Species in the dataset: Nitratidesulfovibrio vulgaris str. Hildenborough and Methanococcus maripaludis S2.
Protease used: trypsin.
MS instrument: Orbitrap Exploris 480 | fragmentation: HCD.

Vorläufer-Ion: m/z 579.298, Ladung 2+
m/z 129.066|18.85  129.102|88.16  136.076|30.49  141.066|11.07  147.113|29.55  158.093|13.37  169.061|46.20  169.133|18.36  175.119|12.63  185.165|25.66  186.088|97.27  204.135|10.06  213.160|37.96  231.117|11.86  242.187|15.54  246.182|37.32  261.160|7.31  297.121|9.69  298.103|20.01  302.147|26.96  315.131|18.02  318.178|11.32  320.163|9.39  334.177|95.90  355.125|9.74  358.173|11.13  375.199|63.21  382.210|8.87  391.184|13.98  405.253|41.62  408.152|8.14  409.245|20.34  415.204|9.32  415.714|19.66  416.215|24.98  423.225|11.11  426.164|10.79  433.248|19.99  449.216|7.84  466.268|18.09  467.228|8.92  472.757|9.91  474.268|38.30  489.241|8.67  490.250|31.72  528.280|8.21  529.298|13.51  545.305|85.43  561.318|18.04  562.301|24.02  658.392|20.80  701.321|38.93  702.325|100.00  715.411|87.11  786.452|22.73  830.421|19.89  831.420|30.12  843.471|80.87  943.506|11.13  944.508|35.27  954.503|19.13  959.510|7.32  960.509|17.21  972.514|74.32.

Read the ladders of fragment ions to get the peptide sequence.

Since the precursor at m/z 579.298 has charge 2+, its neutral mass is 1156.581 Da.

Here is the y series, read from the C-terminus and starting from water plus a proton (19.018):
y1 147.113: +128.095 = K
y2 204.135: +57.022 = G
y3 318.178: +114.043 = N
y4 375.199: +57.021 = G
y5 474.268: +99.069 = V
y6 545.305: +71.037 = A
y7 658.392: +113.087 = L/I
y8 715.411: +57.019 = G
y9 786.452: +71.041 = A
y10 843.471: +57.019 = G
y11 972.514: +129.043 = E
Interval from the last y ion to the full peptide (MH+): 185.07 = a gap consistent with A + N, or G + Q

For the b series, read from the N-terminus and start from a proton (1.007):
b2 186.088: +185.081 = a gap consistent with A + N, or G + Q
b3 315.131: +129.043 = E

So far the sequence reads <gap 185.081>EGAGLAVGNGK, with masses in place of the unread parts. L = Leu or Ile.

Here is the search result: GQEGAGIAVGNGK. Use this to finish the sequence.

Gap 185.081 -> GQ (185.080)
Its calculated mass is 1156.584 Da, and the precursor gives 1156.581.

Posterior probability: 0.99
Explained peaks:
129.066 GA internal
129.102 y(1)-H2O
147.113 y(1)
158.093 a(2)
169.061 b(2)-NH3
186.088 b(2)
204.135 y(2)
297.121 b(3)-H2O
298.103 b(3)-NH3
315.131 b(3)
318.178 y(3)
355.125 b(4)-NH3
358.173 y(4)-NH3
375.199 y(4)
426.164 b(5)-NH3
474.268 y(5)
528.280 y(6)-NH3
545.305 y(6)
658.392 y(7)
715.411 y(8)
786.452 y(9)
843.471 y(10)
954.503 y(11)-H2O
972.514 y(11)